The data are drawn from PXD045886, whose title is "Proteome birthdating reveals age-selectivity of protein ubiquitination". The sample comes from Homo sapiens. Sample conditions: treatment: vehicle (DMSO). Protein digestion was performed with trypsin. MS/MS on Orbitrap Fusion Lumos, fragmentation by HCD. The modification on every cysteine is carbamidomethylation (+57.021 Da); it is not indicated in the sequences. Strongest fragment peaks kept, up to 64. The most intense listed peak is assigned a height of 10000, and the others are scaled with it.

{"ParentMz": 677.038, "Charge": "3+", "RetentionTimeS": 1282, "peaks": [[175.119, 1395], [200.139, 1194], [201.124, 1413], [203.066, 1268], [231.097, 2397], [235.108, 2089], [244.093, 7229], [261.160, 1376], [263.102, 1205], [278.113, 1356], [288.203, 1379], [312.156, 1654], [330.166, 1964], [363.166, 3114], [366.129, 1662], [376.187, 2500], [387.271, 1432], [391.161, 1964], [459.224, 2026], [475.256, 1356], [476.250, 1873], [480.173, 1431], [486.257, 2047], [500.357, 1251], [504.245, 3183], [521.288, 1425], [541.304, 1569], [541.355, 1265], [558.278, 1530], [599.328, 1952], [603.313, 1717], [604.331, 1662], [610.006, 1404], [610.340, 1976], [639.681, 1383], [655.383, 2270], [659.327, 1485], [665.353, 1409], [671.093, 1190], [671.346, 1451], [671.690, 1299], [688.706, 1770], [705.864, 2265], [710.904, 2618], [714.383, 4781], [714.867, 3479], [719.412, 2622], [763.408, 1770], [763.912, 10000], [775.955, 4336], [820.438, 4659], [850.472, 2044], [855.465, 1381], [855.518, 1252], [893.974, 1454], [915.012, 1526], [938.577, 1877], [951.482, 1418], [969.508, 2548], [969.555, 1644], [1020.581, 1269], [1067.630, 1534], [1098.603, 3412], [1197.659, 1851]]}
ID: LSDYNIQKESTLHLVLR
Estimated confidence: very likely
Molecular formula: C90H149N25O28 | Monoisotopic mass: 2028.1004 Da | Intensity explained: 12% | Backbone bonds with an ion: 8 of 16 | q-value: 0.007 | Precursor neutral mass: 2028.092 Da
Identified fragments: 175.119 y1; 201.124 b2; 288.203 y2; 387.271 y3; 500.357 y4; 610.340 y15+++; 775.955 y13++; 938.577 y8; 1067.630 y9